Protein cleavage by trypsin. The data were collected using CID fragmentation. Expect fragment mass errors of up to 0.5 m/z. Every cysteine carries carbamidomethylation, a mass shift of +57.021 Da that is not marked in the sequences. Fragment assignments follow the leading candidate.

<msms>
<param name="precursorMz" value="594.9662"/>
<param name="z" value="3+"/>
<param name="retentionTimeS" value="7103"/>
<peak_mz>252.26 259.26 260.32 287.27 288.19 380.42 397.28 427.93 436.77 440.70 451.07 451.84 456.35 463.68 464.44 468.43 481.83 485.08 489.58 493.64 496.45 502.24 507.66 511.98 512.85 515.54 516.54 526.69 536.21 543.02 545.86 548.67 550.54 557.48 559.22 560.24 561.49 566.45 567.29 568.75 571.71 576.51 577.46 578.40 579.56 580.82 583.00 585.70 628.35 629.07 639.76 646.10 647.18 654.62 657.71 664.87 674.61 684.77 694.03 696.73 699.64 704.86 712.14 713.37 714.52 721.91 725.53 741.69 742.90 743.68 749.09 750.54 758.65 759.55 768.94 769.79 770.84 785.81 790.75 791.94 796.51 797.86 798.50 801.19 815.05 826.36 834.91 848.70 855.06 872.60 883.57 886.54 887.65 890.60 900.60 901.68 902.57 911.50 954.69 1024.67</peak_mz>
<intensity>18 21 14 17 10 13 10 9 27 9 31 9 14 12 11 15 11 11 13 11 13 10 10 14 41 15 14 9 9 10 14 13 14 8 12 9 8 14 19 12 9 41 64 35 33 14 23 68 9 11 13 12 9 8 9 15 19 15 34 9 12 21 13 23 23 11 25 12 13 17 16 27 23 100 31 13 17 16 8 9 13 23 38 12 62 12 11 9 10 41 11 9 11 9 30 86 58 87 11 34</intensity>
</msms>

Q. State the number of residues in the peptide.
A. 15 residues in total.

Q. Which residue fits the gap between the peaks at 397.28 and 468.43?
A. Gap 71.15: alanine (A), residue mass 71.04.

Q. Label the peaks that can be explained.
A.
m/z 397.28: y3+
m/z 468.43: y4+
m/z 759.55: y6+
m/z 872.60: y7+
m/z 493.64: y8++
m/z 768.94: y13++
m/z 798.50: b7+
m/z 911.50: b8+
m/z 456.35: b8++
m/z 1024.67: b9+
m/z 512.85: b9++
m/z 694.03: b12++
m/z 750.54: b13++
m/z 815.05: b14++

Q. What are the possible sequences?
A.
  DMHIDDALLYQAIEK(+8) (prob. 99%)